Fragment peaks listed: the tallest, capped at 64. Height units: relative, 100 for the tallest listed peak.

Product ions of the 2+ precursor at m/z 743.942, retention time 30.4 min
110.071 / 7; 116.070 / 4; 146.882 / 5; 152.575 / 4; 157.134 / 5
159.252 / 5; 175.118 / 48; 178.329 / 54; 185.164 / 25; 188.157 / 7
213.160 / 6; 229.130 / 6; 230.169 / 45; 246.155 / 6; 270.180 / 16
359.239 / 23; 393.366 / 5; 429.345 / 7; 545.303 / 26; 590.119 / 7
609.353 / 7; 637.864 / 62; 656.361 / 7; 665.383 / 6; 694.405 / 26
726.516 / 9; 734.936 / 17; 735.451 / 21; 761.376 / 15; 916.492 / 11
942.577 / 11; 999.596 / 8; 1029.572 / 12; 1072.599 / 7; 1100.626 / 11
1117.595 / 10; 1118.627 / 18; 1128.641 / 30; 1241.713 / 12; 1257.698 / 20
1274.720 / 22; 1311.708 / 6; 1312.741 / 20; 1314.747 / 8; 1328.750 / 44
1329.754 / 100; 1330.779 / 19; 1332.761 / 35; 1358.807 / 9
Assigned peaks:
175.12 → y1
185.16 → a2
213.16 → b2
229.13 → y2-NH3
230.17 → tag ion
246.16 → y2
270.18 → b3
359.24 → y3
545.30 → y5
609.35 → y9++
637.86 → y10++
694.41 → y11++
734.94 → p-H2O++
761.38 → y7
942.58 → b7
999.60 → b8
1100.63 → y8-H2O
1118.63 → y8
1128.64 → b9
1257.70 → y10-NH3
1274.72 → y10
Candidates, best first:
  VIGVK[TMT6plex]SEGEIAR | 99%
Molecular formula: C62[13C]4H116N17[15N]O20
Backbone bonds with an ion: 10 of 11
Protein: Rab GDP dissociation inhibitor beta (GDI2, P50395)
Observed mass: 1485.869 Da
Order taken from the database: S6-E7

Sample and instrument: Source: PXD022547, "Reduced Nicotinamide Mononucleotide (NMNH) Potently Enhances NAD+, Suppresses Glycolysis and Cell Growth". Organism(s): Homo sapiens. Experimental condition: material: cultured cells. Digestion was done with trypsin. Setup: Orbitrap Fusion Lumos, HCD.